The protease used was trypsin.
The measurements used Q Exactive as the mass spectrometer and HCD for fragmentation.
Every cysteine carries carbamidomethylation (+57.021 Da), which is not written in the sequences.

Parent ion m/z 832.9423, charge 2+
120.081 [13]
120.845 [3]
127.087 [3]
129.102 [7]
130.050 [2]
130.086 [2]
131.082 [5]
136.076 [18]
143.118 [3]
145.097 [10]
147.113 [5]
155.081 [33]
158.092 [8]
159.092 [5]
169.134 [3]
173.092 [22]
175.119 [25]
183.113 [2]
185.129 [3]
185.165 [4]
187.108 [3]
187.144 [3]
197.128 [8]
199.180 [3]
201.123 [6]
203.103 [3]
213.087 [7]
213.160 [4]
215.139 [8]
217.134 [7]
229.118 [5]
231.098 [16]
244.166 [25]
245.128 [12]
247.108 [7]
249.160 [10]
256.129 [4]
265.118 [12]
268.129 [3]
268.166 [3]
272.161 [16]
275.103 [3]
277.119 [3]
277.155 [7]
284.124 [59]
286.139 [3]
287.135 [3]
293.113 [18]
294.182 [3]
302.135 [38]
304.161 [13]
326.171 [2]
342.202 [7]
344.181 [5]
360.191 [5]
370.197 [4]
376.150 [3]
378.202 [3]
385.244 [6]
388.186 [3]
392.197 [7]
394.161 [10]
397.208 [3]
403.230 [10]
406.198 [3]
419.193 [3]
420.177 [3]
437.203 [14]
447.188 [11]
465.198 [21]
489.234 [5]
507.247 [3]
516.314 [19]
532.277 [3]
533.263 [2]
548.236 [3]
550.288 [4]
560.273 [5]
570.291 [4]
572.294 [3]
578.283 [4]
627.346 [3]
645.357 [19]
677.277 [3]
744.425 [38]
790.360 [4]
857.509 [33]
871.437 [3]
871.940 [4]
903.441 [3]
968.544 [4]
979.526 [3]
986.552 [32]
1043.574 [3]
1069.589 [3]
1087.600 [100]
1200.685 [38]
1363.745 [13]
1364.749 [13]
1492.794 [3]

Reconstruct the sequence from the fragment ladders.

Taking the precursor at m/z 832.9423 with its charge of 2+, we get a neutral mass of 1663.870 Da.

With water plus a proton (19.018) as the starting point, the y ladder from the C-terminus reads:
y1 175.119: +156.101 = R
y2 304.161: +129.042 = E
y3 403.230: +99.069 = V
y4 516.314: +113.084 = L/I
y5 645.357: +129.043 = E
y6 744.425: +99.068 = V
y7 857.509: +113.084 = L/I
y8 986.552: +129.043 = E
y9 1087.600: +101.048 = T
y10 1200.685: +113.085 = L/I
y11 1363.745: +163.060 = Y
y12 1492.794: +129.049 = E
Taking the last y ion from MH+ leaves 172.08 = a mass that would fit A + T

b ladder, read from the N-terminal end, beginning with a proton (1.007):
b2 173.092: +172.085 = a mass that would fit A + T
b3 302.135: +129.043 = E
b4 465.198: +163.063 = Y
b5 578.283: +113.085 = L/I

What the steps support is [gap 172.085]EYLTELVELVER; they leave the rest open. Mass does not tell L from I, so L stands for either.

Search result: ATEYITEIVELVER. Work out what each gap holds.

The gap of 172.085 is AT, calculated 172.085.
Calculated mass 1663.867 Da; observed 1663.870 Da.

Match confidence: confident
Ion assignments: immonium Y 136.076, a2 145.097, b2-H2O 155.081, y1-NH3 158.092, b2 173.092, y1 175.119, IV-CO internal 185.165, IT-CO internal 187.144, IT-H2O internal 197.128, VE-CO internal 201.123, TE-CO internal 203.103, TE-H2O internal 213.087, IV internal 213.160, IT internal 215.139, VE internal 229.118, TE internal 231.098, YI-CO internal 249.160, EY-CO internal 265.118, EY-H2O internal 275.103, YI internal 277.155, b3-H2O 284.124, y2-NH3 287.135, EY internal 293.113, b3 302.135, y2 304.161, ITE-H2O internal 326.171, EIV internal 342.202, ITE internal 344.181, YIT-H2O internal 360.191, TEY-H2O internal 376.150, YIT internal 378.202, EYI-H2O internal 388.186, TEY internal 394.161, y3 403.230, EYI internal 406.198, a4 437.203, b4-H2O 447.188, b4 465.198, TEYI internal 507.247, y4 516.314, a5 550.288, b5-H2O 560.273, b5 578.283, y5-H2O 627.346, y5 645.357, y6 744.425, b7-H2O 790.360, y7 857.509, b8-H2O 903.441, y8-H2O 968.544, y8 986.552, y9-H2O 1069.589, y9 1087.600, y10 1200.685, y11 1363.745, y11+i 1364.749, y12 1492.794